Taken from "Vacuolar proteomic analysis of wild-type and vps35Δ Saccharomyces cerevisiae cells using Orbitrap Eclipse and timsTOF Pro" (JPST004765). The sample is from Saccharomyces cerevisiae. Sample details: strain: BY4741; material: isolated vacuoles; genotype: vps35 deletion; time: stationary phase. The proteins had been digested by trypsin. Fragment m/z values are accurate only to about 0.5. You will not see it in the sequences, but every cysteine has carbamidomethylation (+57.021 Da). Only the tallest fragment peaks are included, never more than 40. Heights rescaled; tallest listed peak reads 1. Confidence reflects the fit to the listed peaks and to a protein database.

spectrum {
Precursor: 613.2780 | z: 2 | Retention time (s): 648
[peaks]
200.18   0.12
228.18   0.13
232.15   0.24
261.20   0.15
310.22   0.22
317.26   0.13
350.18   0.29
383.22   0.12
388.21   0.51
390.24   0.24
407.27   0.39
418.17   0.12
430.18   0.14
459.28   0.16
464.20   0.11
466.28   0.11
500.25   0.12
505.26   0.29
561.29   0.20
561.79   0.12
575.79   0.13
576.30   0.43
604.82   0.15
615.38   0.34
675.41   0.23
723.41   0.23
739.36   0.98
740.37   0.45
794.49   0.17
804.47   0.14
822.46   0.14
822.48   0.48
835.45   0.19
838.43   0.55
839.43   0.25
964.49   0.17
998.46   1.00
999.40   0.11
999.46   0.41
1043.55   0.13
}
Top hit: NICVYADENK
Match confidence: near certain
Calculated mass: 1224.5445 Da | Intensity explained: 51% | Cleavages seen: 7 of 9 | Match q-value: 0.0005 | Protein's organism: Saccharomyces cerevisiae | Observed mass: 1224.541 Da | Peptide ends: one end was not made by the enzyme | Order not shown by the fragments: N1-I2, N9-K10
Explained peaks: 998.46 y8+, 739.36 y6+, 838.43 y7+, 388.21 b3+, 740.37 y6+ 13C, 576.30 y5+, 505.26 y4+, 839.43 y7+ 13C, 390.24 y3+, 459.28 a4+, 261.20 y2+, 228.18 b2+, 200.18 a2+, 999.40 y8+ 13C